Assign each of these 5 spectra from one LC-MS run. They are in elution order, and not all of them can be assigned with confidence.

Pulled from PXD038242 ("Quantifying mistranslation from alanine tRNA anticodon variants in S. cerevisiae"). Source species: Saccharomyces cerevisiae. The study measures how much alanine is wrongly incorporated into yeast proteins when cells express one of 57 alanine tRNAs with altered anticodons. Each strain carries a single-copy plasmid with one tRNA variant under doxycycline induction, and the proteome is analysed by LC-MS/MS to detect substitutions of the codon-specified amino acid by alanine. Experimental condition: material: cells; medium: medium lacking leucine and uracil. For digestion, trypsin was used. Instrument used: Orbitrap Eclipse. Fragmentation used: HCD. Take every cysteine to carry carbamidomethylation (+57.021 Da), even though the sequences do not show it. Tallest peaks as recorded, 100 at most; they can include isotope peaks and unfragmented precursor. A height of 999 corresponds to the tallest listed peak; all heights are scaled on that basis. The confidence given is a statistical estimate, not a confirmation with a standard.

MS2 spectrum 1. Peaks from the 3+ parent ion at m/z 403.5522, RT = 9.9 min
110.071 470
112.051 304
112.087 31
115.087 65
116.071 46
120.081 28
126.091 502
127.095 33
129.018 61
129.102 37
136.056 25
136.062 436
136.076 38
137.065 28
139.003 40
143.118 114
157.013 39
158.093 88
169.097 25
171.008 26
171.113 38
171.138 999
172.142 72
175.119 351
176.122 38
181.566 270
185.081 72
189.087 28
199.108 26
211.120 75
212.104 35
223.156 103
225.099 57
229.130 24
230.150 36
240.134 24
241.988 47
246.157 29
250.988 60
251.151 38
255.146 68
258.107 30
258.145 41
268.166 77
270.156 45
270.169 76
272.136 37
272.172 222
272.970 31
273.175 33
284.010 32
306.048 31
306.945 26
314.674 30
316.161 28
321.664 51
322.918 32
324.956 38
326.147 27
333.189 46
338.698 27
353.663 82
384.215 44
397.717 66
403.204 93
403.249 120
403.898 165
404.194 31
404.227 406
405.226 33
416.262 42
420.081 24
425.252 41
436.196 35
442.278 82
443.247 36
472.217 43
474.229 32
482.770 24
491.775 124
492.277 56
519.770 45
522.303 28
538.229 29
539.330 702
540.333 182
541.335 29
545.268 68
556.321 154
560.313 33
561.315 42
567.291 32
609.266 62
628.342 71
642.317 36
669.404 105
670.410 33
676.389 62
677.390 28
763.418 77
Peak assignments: [(175.119, "y1 +R"), (272.172, "y2 +P"), (442.278, "y3 +K[+42.0106]"), (539.330, "y4 +P"), (270.169, "y4^2"), (676.389, "y5 +H"), (338.698, "y5^2"), (763.418, "y6 +S"), (519.770, "y9^2 +SST"), (258.145, "b2 +K[+42.0106]S"), (158.093, "y1-NH3"), (255.146, "y2-NH3"), (425.252, "y3-NH3"), (522.303, "y4-NH3"), (240.134, "b2-H2O"), (143.118, "a1"), (230.150, "a2"), (326.147, "internal-TSH"), (405.226, "internal-HPK[+42.0106]"), (110.071, "immonium H"), (112.087, "immonium R-NH3"), (126.091, "immonium K(ac)-NH3"), (127.095, "immonium K(ac)-NH3 M+1"), (176.122, "y1 M+1"), (273.175, "y2 M+1"), (540.333, "y4 M+1"), (541.335, "y4 M+2"), (677.390, "y5 M+1")]
Top candidate: K[+42.0106]SSTSHPK[+42.0106]PR (prob. 0.90)
PTMs: acetylation on K1 and acetylation on K8
Monoisotopic mass: 1207.6309 Da
Backbone bonds with an ion: 8 of 9

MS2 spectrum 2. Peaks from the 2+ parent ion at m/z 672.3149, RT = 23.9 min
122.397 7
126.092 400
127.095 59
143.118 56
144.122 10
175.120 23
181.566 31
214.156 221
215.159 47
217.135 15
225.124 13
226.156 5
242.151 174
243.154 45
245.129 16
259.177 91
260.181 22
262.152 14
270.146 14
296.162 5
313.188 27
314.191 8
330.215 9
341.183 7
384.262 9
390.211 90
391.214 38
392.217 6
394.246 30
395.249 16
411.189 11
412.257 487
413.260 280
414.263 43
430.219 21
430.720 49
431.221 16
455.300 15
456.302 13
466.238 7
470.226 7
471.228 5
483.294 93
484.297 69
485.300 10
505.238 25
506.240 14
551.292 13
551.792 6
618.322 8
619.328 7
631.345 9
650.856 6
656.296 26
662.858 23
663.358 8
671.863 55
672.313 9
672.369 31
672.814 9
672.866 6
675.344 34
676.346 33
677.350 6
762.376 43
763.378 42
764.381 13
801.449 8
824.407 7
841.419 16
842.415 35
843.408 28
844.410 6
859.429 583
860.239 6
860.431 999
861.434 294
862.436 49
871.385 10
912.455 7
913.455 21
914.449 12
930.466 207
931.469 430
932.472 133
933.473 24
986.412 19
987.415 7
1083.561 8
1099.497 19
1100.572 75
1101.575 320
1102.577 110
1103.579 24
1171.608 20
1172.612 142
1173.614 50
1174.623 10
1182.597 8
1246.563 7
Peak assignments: [(175.120, "y1 +R"), (656.296, "y5"), (871.385, "y7 +NT"), (986.412, "y8 +D"), (1099.497, "y9 +L"), (1246.563, "y10 +F"), (245.129, "b2 +PF"), (505.238, "b9^2"), (217.135, "a2"), (330.215, "a3"), (672.313, "prec^2"), (672.814, "prec^2 M+1"), (987.415, "y8 M+1")]
Top candidate: PFLDNTPSHCR (prob. 0.50); else other (prob. 0.50)

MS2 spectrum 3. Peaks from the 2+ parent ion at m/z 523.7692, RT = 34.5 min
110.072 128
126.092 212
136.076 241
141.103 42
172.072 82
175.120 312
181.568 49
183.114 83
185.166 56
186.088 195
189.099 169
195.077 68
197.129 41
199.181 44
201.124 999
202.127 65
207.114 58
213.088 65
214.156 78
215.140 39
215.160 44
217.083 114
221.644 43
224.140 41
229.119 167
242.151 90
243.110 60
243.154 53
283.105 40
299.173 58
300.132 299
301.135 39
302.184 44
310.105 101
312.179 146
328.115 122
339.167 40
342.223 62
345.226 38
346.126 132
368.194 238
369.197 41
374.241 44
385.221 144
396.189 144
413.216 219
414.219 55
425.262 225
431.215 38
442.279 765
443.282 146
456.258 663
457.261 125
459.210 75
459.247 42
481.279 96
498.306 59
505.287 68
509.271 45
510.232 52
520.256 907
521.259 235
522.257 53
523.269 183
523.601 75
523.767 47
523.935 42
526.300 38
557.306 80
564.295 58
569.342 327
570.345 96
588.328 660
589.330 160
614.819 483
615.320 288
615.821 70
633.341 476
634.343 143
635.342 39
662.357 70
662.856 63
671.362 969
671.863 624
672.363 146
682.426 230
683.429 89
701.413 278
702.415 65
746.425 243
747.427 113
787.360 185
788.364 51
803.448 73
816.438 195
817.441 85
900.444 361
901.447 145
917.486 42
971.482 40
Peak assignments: [(175.120, "y1 +R"), (312.179, "y2 +H"), (425.262, "y3 +I"), (588.328, "y4 +Y"), (701.413, "y5 +I"), (816.438, "y6 +D"), (917.486, "y7 +T"), (459.247, "y7^2"), (346.126, "b3 +[+42.0106]-STD"), (459.210, "b4 +I"), (213.088, "b2-H2O"), (328.115, "b3-H2O"), (431.215, "a4"), (523.767, "prec^2"), (110.072, "immonium H"), (136.076, "immonium Y"), (589.330, "y4 M+1"), (702.415, "y5 M+1"), (817.441, "y6 M+1")]
Top candidate: [+42.0106]-STDIYIHR (prob. 0.90)
PTMs: acetylation on the N-terminus
Monoisotopic mass: 1045.5193 Da
Backbone bonds with an ion: 7 of 7

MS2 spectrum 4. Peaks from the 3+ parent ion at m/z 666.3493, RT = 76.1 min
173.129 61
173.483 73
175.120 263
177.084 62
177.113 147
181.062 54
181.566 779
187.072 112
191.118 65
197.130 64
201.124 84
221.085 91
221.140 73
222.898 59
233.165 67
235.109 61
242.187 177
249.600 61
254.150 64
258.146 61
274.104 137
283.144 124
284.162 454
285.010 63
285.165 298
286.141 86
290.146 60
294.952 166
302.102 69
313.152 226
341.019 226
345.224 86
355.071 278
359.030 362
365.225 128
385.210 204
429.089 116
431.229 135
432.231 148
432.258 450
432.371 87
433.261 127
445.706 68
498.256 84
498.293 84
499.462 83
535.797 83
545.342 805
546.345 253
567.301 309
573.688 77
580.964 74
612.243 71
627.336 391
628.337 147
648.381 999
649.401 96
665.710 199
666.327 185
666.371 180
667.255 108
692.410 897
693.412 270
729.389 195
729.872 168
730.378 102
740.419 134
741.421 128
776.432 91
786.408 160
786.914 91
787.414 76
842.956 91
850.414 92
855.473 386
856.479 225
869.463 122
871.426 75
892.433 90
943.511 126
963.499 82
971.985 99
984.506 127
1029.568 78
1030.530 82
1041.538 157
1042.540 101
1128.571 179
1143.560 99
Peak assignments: [(175.120, "y1 +R"), (345.224, "y2 +K[+42.0106]"), (432.258, "y3 +S"), (545.342, "y4 +L"), (692.410, "y5 +F"), (855.473, "y6 +Y"), (1041.538, "y8 +GE"), (1128.571, "y9 +S"), (385.210, "b3 +K[+42.0106]VD"), (498.293, "b4 +L"), (627.336, "b5 +E"), (740.419, "b6 +I"), (869.463, "b7 +E"), (498.256, "b9-H2O^2"), (242.187, "a2"), (274.104, "internal-ESG"), (433.261, "y3 M+1"), (546.345, "y4 M+1"), (628.337, "b5 M+1"), (693.412, "y5 M+1"), (741.421, "b6 M+1"), (856.479, "y6 M+1"), (1042.540, "y8 M+1")]
Top candidate: K[+42.0106]VDLEIESGEYFLSK[+42.0106]R (prob. 0.90)
PTMs: acetylation on K1 and acetylation on K15
Monoisotopic mass: 1996.0153 Da
Backbone bonds with an ion: 12 of 15

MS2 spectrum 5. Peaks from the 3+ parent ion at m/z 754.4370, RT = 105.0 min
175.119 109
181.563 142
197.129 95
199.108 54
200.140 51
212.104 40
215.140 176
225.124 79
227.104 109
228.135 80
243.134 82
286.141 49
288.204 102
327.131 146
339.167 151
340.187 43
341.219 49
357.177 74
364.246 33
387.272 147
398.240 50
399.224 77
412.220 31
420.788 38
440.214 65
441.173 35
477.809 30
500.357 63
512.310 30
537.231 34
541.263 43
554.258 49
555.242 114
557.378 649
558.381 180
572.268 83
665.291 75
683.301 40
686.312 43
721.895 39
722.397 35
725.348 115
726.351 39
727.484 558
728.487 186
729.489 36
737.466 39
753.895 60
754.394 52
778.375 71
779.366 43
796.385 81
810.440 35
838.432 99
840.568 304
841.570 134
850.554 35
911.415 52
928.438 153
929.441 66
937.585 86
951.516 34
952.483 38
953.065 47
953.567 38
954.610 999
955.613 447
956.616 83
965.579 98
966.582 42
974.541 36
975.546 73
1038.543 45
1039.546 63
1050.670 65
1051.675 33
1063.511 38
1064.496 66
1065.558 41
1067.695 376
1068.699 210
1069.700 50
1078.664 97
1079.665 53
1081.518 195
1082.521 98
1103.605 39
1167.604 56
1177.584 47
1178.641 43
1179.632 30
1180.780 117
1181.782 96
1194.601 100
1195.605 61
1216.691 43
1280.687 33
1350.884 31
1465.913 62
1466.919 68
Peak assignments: [(175.119, "y1 +R"), (288.204, "y2 +L"), (387.272, "y3 +V"), (500.357, "y4 +L"), (557.378, "y5 +G"), (727.484, "y6 +K[+42.0106]"), (364.246, "y6^2"), (840.568, "y7 +L"), (420.788, "y7^2"), (954.610, "y8 +N"), (477.809, "y8^2"), (1067.695, "y9 +I"), (1180.780, "y10 +L"), (1350.884, "y11 +K[+42.0106]"), (1465.913, "y12 +D"), (953.065, "y16^2"), (243.134, "b2 +EL"), (357.177, "b3 +N"), (683.301, "b6 +PND"), (796.385, "b7 +I"), (911.415, "b8 +D"), (1081.518, "b9 +K[+42.0106]"), (541.263, "b9^2"), (1194.601, "b10 +L"), (937.585, "y8-NH3"), (1050.670, "y9-NH3"), (225.124, "b2-H2O"), (339.167, "b3-H2O"), (665.291, "b6-H2O"), (778.375, "b7-H2O"), (779.366, "b7-NH3"), (1063.511, "b9-H2O"), (1064.496, "b9-NH3"), (1177.584, "b10-NH3"), (215.140, "a2"), (200.140, "internal-LN-CO"), (212.104, "internal-NP"), (228.135, "internal-LN"), (286.141, "internal-DK[+42.0106]"), (327.131, "internal-PND"), (341.219, "internal-LIN"), (398.240, "internal-NLK[+42.0106]"), (399.224, "internal-IDK[+42.0106]"), (440.214, "internal-PNDI"), (441.173, "internal-NPND"), (512.310, "internal-IDK[+42.0106]L"), (555.242, "internal-PNDID"), (725.348, "internal-PNDIDK[+42.0106]"), (558.381, "y5 M+1"), (726.351, "internal-PNDIDK[+42.0106] M+1"), (728.487, "y6 M+1"), (729.489, "y6 M+2"), (841.570, "y7 M+1"), (953.567, "y16^2 M+1"), (955.613, "y8 M+1"), (956.616, "y8 M+2"), (1051.675, "y9-NH3 M+1"), (1068.699, "y9 M+1"), (1069.700, "y9 M+2"), (1082.521, "b9 M+1"), (1181.782, "y10 M+1"), (1195.605, "b10 M+1"), (1466.919, "y12 M+1")]
Top candidate: ELNPNDIDK[+42.0106]LINLK[+42.0106]GLVLR (prob. 0.90)
PTMs: acetylation on K9 and acetylation on K14
Monoisotopic mass: 2260.2791 Da
Backbone bonds with an ion: 15 of 18